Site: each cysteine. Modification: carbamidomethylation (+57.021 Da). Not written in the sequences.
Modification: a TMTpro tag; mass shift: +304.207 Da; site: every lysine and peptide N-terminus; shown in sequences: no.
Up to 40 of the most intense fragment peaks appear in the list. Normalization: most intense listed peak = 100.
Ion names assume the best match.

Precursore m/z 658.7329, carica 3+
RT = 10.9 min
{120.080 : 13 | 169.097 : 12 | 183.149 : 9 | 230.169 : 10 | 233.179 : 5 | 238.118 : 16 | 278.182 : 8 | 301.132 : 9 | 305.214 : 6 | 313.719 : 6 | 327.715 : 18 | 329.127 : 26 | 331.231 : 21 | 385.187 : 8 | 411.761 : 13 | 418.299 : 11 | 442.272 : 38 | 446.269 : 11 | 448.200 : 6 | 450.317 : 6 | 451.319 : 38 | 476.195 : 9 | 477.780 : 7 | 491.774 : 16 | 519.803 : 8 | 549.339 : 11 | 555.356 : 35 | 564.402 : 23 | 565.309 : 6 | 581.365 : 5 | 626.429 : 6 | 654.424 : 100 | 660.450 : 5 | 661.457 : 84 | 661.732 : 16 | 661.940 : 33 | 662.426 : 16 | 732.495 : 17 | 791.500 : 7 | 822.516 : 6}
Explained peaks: 451.32 = y1 +K, 564.40 = y2 +L, 661.46 = y3 +P, 331.23 = y3 2+, 732.50 = y4 +A, 442.27 = b1 +H, 555.36 = b2 +I, 278.18 = b2 2+, 654.42 = b3 +V, 327.72 = b3 2+, 822.52 = b5 +PA, 411.76 = b5 2+, 491.77 = b6 2+ +C, 565.31 = b7 2+ +F, 626.43 = a3, 169.10 = internal PA, 329.13 = internal PAC, 476.20 = internal PACF, 120.08 = imm F, 305.21 = cleaved tag
Rank 1: HIVPACFLAPLK - 0.99
Modified residues: only the fixed ones
Chemical formula: C81[13C]14H154N18[15N]4O20S
Calculated monoisotopic mass: 1973.1782 Da
Precursor error: -0.7 ppm
Explained intensity: 71%
Bond coverage: 10 of 11
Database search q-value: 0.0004
Source protein: Exportin-T (XPOT, O43592)

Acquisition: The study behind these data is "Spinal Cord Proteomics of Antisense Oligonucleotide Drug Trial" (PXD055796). Sampled organism(s): Homo sapiens. Recorded for this sample: run type: fraction series; material: spinal cord tissue; extract: high-pH reversed-phase peptide fraction; fraction: 49. Proteins were digested with trypsin. Instrument = Orbitrap Astral; fragmentation = HCD.